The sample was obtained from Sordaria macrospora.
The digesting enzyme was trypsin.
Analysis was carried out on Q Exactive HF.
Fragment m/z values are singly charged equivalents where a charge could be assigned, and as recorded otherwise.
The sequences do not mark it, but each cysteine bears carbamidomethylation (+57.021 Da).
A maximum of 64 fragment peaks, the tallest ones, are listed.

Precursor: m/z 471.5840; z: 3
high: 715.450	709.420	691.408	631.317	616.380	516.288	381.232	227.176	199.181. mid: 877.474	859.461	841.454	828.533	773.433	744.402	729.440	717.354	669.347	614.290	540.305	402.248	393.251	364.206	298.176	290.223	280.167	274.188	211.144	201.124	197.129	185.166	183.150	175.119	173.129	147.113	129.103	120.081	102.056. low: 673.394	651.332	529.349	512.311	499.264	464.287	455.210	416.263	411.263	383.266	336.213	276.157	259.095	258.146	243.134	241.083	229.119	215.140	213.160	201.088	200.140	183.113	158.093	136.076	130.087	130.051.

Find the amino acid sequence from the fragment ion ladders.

In neutral form, the 3+ precursor at m/z 471.5840 has a mass of 1411.730 Da.

With water plus a proton (19.018) as the starting point, the y ladder from the C-terminus reads:
y1 175.119: +156.101 = R
y2 274.188: +99.069 = V
y3 402.248: +128.060 = Q
y4 516.288: +114.040 = N
y5 631.317: +115.029 = D
y6 744.402: +113.085 = L/I
What is left from the last y ion to MH+: 668.34 = a gap of unknown composition

b fragments, read from the N-terminus, starting with one proton (1.007):
b2 211.144: +210.137 = possibly L/I + P (order not shown)
b3 298.176: +87.032 = S
b4 411.263: +113.087 = L/I
b5 540.305: +129.042 = E
b6 669.347: +129.042 = E

So far the sequence reads <210.137>SLEELDNQVR, with masses in place of the unread parts. Read L as L or I.

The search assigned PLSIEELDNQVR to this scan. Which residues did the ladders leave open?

210.137: PL, 210.137 by calculation
Total: 1411.731 Da calculated, 1411.730 Da from the precursor.

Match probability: 0.99
Identified fragments: E immonium at 102.056; y1-NH3+ at 158.093; y1+ at 175.119; a2+ at 183.150; b2+ at 211.144; y2+ at 274.188; b3-H2O+ at 280.167; b3+ at 298.176; a4+ at 383.266; b4-H2O+ at 393.251; y3+ at 402.248; b4+ at 411.263; y4-NH3+ at 499.264; a5+ at 512.311; y4+ at 516.288; b5+ at 540.305; y5-NH3+ at 614.290; y5+ at 631.317; b6-H2O+ at 651.332; b6+ at 669.347; y6+ at 744.402